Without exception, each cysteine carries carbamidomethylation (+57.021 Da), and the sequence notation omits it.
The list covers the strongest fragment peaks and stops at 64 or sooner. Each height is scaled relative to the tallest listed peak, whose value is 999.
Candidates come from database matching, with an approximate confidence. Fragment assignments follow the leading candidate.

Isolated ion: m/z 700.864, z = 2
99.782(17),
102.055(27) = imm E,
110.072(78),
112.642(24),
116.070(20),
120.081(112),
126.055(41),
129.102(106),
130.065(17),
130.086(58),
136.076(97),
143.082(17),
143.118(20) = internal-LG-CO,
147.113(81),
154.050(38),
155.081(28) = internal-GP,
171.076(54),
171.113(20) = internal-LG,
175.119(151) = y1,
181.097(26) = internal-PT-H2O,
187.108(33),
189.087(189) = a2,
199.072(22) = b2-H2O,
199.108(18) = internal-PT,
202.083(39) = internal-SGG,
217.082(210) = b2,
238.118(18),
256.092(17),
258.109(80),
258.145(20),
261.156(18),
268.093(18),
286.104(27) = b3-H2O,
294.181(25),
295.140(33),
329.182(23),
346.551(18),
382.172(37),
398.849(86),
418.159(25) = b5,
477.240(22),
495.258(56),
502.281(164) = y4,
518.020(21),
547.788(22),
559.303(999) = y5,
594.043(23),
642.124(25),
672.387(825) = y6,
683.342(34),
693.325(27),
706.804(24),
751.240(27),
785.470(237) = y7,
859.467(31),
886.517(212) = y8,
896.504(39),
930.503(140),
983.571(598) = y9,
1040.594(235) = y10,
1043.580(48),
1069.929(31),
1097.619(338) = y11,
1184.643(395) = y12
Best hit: SESGGPTLLGPMVR (99%)
Mods: none
Elemental formula: C59H101N17O20S
Monoisotopic mass: 1399.7129 Da
Residues whose order the peaks leave open: S1-E2, P11-V13

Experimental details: Sample source (organism): Schistosoma mansoni. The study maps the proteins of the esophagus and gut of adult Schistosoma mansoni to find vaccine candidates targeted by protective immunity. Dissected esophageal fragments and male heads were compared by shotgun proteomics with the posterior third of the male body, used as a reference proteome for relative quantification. The sample: material: esophageal fragment; time: adult, 45 days after mouse infection. The digest was prepared with trypsin.